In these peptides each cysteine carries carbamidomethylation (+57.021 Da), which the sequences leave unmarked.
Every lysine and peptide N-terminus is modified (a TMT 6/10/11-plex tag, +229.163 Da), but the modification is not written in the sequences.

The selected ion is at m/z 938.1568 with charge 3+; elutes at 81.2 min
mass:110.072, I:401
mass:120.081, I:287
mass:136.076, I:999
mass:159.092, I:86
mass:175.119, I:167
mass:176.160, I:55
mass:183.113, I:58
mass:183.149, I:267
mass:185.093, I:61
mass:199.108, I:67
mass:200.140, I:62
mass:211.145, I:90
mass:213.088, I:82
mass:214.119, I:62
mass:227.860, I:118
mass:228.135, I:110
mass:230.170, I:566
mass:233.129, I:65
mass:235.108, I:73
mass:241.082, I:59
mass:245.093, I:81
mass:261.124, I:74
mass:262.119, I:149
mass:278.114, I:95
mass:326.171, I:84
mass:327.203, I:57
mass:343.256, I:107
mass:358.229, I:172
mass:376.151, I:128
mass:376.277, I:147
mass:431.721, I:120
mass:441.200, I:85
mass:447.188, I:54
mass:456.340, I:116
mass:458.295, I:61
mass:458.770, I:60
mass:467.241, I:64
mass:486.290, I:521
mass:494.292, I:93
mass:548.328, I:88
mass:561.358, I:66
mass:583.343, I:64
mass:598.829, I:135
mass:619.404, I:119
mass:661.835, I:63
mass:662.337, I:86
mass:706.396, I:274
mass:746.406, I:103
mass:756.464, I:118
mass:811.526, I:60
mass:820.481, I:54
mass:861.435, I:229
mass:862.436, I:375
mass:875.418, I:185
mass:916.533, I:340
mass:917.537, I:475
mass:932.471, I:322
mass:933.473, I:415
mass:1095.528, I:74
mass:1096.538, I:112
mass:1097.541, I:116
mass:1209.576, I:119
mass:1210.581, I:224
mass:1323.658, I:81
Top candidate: QQPYDAYNLVNFDVPIGTKGD
Estimated confidence: firm, 99%
Calculated mass: 2811.4485 Da
Explained intensity: 44%
Backbone bonds with an ion: 11 of 20
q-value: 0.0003
Species: Drosophila melanogaster
Observed mass: 2811.449 Da
Annotated peaks:
m/z 136.076: immonium Y
m/z 230.170: cleaved tag
m/z 486.290: b2+
m/z 916.533: y7+
m/z 932.471: b6+
m/z 120.081: immonium F
m/z 706.396: y5+
m/z 861.435: b5+
m/z 358.229: b1+
m/z 376.151: internal PYD
m/z 1209.576: b8+
m/z 746.406: b4+
m/z 548.328: y3+
m/z 1095.528: b7+
m/z 583.343: b3+
m/z 458.295: a2+
m/z 458.770: y7++
m/z 327.203: internal NLV
m/z 447.188: internal PYDA

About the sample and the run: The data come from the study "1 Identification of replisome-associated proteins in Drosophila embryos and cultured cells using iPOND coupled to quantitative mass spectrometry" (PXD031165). The sample was prepared from Drosophila melanogaster. Peptides were generated by digestion with trypsin. Ion dissociation was performed by HCD.